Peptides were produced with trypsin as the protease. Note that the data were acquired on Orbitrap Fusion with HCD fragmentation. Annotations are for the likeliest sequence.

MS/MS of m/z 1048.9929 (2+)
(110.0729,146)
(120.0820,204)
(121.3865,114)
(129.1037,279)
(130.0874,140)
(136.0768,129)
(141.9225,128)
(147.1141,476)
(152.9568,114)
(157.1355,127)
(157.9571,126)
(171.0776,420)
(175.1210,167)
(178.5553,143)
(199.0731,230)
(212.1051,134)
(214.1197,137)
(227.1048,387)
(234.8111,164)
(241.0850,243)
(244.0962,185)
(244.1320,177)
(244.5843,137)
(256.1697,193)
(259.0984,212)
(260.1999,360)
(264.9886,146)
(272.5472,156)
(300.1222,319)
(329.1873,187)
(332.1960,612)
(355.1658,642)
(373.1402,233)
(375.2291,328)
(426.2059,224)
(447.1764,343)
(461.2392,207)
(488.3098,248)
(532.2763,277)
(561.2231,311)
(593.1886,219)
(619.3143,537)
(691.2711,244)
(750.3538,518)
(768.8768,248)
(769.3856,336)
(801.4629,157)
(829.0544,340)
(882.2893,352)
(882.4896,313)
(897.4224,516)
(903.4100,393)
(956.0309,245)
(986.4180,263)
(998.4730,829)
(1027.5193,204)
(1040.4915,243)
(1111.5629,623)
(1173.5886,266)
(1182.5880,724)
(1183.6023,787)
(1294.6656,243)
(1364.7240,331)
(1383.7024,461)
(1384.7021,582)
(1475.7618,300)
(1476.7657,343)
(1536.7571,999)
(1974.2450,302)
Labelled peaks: 147.11 -> y1, 332.20 -> y3, 461.24 -> y4, 532.28 -> y5, 619.31 -> y6, 750.35 -> y7, 897.42 -> y8, 998.47 -> y9, 1111.56 -> y10, 1182.59 -> y11, 1536.76 -> y14, 768.88 -> y14^2+, 447.18 -> b4, 561.22 -> b5, 986.42 -> b9, 129.10 -> y1-18, 130.09 -> y1-17, 171.08 -> b2-18, 300.12 -> b3-18, 355.17 -> int PEQ, 373.14 -> int EEN, 426.21 -> int PEQA, 120.08 -> immonium F, 769.39 -> y14^2+ 13C
Assignment: TSEENPEQALTFMSAEGQK
Match probability: 99%
Elemental formula: C87H137N23O35S; Mass error: +16.4 ppm; Share of listed intensity explained: 48%; Cleavages seen: 12 of 18; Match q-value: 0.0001; Measured neutral mass: 2095.971 Da